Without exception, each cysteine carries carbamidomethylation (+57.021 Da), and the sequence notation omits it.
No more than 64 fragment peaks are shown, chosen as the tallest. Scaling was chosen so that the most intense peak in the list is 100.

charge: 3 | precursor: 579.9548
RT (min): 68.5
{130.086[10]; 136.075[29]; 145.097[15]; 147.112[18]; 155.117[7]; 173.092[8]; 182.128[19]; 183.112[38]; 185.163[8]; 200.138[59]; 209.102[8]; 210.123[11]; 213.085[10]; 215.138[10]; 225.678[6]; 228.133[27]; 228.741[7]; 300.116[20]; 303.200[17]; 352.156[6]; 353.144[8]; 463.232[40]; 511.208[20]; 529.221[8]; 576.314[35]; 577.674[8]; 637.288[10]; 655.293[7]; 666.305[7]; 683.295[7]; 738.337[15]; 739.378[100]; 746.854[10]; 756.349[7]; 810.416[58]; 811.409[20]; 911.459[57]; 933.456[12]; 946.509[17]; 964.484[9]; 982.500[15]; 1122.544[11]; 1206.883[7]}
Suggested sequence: QVPDSAGTATAYLCGVK, high, 99%
Mods: only the fixed ones | Calculated mass: 1736.8403 Da | Precursor mass error: +1.3 ppm | Matched intensity: 72% | Precursor neutral mass: 1736.843 Da | Stretches of unproven order: Q1-V2, P3-T8, G15-V16
Peak identities: 739.378 y6+ | 200.138 a2+ | 810.416 y7+ | 911.459 y8+ | 463.232 y4+ | 576.314 y5+ | 136.075 imm. Y | 228.133 b2+ | 300.116 PDS internal | 147.112 y1+ | 303.200 y3+ | 145.097 TA-CO internal | 738.337 b8-H2O+ | 982.500 y9+ | 210.123 b2-H2O+ | 637.288 b7-H2O+ | 746.854 y15-H2O++ | 213.085 PD internal | 130.086 y1-NH3+ | 964.484 y9-H2O+ | 529.221 PDSAGT internal | 173.092 TA internal | 756.349 b8+

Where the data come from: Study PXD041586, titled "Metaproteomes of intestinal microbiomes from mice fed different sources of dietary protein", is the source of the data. The proteins were cleaved with trypsin. Peptides were fragmented with HCD and the spectra were recorded on Q Exactive HF.